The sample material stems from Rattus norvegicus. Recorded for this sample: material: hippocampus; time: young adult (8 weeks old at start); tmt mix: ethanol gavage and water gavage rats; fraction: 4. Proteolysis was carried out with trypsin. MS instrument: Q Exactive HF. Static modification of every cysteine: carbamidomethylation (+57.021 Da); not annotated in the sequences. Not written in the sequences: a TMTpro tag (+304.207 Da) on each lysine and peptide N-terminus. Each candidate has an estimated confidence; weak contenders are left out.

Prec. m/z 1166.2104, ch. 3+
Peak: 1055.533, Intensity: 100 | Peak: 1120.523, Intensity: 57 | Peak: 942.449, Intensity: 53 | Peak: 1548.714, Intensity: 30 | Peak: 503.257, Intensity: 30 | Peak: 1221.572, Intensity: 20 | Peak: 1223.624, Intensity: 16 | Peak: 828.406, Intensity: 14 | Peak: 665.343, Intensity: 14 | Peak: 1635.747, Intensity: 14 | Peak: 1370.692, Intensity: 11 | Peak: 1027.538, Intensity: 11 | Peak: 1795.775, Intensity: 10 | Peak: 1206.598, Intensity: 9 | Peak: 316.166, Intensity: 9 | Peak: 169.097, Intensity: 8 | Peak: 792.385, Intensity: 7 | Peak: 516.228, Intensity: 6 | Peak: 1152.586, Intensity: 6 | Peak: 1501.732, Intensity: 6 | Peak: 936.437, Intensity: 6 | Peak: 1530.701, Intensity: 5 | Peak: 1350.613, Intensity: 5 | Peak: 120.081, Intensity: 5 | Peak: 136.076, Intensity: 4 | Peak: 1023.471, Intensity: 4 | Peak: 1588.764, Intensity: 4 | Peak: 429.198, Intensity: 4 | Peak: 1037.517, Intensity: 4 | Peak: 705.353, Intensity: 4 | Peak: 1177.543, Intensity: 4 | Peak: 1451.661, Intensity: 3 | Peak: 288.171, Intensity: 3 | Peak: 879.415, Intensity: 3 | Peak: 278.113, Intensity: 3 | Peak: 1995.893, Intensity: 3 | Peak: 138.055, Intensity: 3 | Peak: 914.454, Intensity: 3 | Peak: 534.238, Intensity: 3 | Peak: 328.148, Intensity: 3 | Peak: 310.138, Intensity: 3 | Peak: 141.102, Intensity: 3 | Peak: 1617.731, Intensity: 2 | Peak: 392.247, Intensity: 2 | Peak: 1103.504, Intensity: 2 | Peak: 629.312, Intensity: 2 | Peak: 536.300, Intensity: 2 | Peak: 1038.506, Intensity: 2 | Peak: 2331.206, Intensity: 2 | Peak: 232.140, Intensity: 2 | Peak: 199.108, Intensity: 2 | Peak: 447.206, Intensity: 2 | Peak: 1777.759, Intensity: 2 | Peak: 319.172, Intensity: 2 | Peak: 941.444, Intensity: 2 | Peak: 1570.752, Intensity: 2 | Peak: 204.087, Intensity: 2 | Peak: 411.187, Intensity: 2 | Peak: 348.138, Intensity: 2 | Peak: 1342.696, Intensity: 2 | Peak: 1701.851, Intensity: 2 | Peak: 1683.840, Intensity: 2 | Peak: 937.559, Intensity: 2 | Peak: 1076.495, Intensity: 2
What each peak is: 232.140: y2 +GR, 319.172: y3 +S, 503.257: y5 +PS, 705.353: y7 +TT, 792.385: y8 +S, 879.415: y9 +S, 936.437: y10 +G, 1023.471: y11 +S, 1120.523: y12 +P, 1221.572: y13 +T, 1350.613: y14 +E, 1451.661: y15 +T, 1548.714: y16 +P, 1635.747: y17 +S, 1795.775: y18 +C, 1995.893: y20 +SL, 392.247: b1 +S, 536.300: b3 +GS, 665.343: b4 +E, 828.406: b5 +Y, 942.449: b6 +N, 1055.533: b7 +L, 1152.586: b8 +P, 1223.624: b9 +A, 1370.692: b10 +F, 1501.732: b11 +M, 1588.764: b12 +S, 1701.851: b13 +L, 1103.504: y12-NH3, 1530.701: y16-H2O, 1617.731: y17-H2O, 1777.759: y18-H2O, 1037.517: b7-H2O, 1038.506: b7-NH3, 1206.598: b9-NH3, 1570.752: b12-H2O, 1683.840: b13-H2O, 914.454: a6, 1027.538: a7, 1342.696: a10, 141.102: internal PA-CO, 169.097: internal PA, 199.108: internal PT, 278.113: internal YN, 310.138: internal PTE-H2O, 316.166: internal PAF, 328.148: internal PTE, 429.198: internal PTET, 447.206: internal PAFM, 534.238: internal PAFMS, 120.081: imm F, 136.076: imm Y
Assignment: SGSEYNLPAFMSLCSPTETPSGSSTTPSSGR [almost certain, 99%]
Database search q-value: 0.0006
Protein match: Protein bassoon (Bsn, O88778)
Position in protein: 1144-1174
Species: Rattus norvegicus